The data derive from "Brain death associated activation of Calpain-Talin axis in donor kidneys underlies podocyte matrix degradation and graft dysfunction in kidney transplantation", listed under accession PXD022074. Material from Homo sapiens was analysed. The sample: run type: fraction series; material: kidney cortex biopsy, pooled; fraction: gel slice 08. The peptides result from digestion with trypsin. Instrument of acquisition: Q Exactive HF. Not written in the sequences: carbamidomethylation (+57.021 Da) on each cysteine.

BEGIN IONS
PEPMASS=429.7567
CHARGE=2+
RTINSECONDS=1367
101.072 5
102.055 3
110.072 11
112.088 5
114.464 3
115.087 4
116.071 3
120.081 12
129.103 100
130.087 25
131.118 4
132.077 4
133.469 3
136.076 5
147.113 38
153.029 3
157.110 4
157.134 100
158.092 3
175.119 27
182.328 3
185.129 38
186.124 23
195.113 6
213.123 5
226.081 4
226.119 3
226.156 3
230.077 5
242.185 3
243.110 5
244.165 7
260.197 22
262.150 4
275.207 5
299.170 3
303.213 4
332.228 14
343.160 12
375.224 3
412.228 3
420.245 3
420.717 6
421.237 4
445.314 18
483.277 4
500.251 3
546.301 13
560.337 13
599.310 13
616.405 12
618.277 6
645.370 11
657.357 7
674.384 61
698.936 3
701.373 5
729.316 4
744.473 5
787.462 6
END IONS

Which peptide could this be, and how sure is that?
ALNDLGKK (99%)

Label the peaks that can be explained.
* 129.103 = y1-H2O
* 157.134 = a2
* 674.384 = y6
* 185.129 = b2
* 147.113 = y1
* 130.087 = y1-NH3
* 186.124 = int(GK)
* 445.314 = y4
* 332.228 = y3
* 560.337 = y5
* 343.160 = int(LND)
* 657.357 = y6-NH3
* 787.462 = y7
* 275.207 = y2
* 230.077 = int(ND)
* 421.237 = precursor-NH3++
* 299.170 = b3

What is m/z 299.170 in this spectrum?
The ion b3 gives the peak at m/z 299.170; it corresponds to the first 3 residues (ALN), charge 1+.

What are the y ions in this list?
y1, y2, y3, y4, y5, y6 and y7.

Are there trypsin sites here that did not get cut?
1; cleavage was missed after K7.

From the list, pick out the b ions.
b2 and b3.